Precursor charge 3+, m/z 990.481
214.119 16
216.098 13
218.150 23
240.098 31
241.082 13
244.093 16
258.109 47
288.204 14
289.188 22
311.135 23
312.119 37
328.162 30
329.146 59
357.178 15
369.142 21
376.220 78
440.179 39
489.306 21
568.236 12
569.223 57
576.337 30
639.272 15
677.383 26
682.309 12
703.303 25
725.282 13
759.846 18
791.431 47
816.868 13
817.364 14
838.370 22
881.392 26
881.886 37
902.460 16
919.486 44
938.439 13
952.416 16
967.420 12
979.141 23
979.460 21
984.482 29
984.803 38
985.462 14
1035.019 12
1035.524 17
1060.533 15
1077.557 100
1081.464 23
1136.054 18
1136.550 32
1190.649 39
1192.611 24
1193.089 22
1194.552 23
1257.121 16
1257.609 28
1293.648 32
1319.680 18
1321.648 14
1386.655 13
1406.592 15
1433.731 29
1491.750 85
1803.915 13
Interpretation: QAEQELSDAHE(cam)QLNELSAQNTSISAAK
Posterior probability: 35%
Also possible: QAEQELSDAH(cam)EQLNELSAQNTSISAAK, 30%; QEAQELSDAH(cam)EQLNELSAQNTSISAAK, 5%; another sequence or form, 30%
Explained peaks for the leading candidate: 216.098: int. NT; 218.150: y2; 240.098: int. EQ-H2O; 244.093: int. NE; 258.109: int. EQ; 289.188: y3; 311.135: b3-H2O; 312.119: b3-NH3; 329.146: b3; 357.178: int. LNE; 376.220: y4; 440.179: b4-NH3; 489.306: y5; 568.236: b5-H2O; 569.223: b5-NH3; 576.337: y6; 639.272: b11-H2O++; 677.383: y7; 682.309: b6-NH3; 703.303: b12-H2O++; 759.846: b13-H2O++; 791.431: y8; 816.868: b14-H2O++; 817.364: b14-NH3++; 881.392: b15-H2O++; 881.886: b15-NH3++; 902.460: y9-NH3; 919.486: y9; 984.482: precursor-H2O+++; 984.803: precursor-NH3+++; 1035.019: y19++; 1035.524: y19++ M+1; 1060.533: y11-NH3; 1077.557: y11; 1136.054: y21++; 1136.550: y21++ M+1; 1190.649: y12; 1257.121: y23++; 1319.680: y13; 1406.592: b12-NH3; 1433.731: y14

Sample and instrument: Conditions of this sample: material: dried whole insect powder. The digesting enzyme was trypsin. Source instrument: Q Exactive HF.